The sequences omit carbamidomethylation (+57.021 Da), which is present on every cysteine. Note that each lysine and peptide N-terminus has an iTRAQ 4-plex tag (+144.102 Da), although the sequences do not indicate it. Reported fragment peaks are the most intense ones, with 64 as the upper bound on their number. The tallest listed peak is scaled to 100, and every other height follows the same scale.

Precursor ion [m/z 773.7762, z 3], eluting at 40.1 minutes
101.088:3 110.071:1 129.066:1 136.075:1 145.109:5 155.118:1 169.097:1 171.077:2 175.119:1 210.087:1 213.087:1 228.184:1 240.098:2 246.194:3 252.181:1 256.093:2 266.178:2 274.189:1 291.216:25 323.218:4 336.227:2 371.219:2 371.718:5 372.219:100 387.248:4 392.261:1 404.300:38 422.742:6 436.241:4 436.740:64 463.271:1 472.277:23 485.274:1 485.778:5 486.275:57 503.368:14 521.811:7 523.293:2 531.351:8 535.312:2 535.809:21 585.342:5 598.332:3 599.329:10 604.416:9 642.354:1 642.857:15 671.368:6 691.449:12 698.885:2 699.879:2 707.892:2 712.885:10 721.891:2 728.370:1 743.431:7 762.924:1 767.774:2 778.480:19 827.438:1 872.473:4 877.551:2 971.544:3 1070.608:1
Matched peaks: [(291.216, "y_1"), (404.300, "y_2"), (503.368, "y_3"), (604.416, "y_4"), (691.449, "y_5"), (778.480, "y_6"), (877.551, "y_7"), (531.351, "b_3"), (266.178, "b_3^2"), (743.431, "b_5"), (372.219, "b_5^2"), (872.473, "b_6"), (436.740, "b_6^2"), (971.544, "b_7"), (486.275, "b_7^2"), (1070.608, "b_8"), (535.809, "b_8^2"), (585.342, "b_9^2"), (642.857, "b_10^2"), (671.368, "b_11^2"), (721.891, "b_12^2"), (274.189, "y_1-NH3"), (712.885, "b_12-H2O^2"), (767.774, "prec-H2O^3"), (213.087, "int PD"), (145.109, "cleaved tag")]
Proposed sequence: GGKPDEVVVDGTVSSTVLK 99%
Elemental formula: C93[13C]9H175N24[15N]3O33
Matched intensity: 79%
Protein match: Collagen alpha-1(XIV) chain (COL14A1, Q05707)
Position in protein: 392-410
Species: Homo sapiens
Neutral mass: 2318.307 Da
Stretches of unproven order: G1-K3, P4-D5

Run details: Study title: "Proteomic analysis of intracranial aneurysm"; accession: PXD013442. Taxonomy: Homo sapiens. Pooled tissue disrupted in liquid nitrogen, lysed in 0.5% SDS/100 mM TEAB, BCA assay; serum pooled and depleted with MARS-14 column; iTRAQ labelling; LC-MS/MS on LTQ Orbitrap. Sample conditions: material: brain vessel tissue; groups in itraq mix: control and three intracranial aneurysm subgroups (pooled). Protease used: trypsin. The measurements used LTQ Orbitrap as the mass spectrometer and HCD for fragmentation.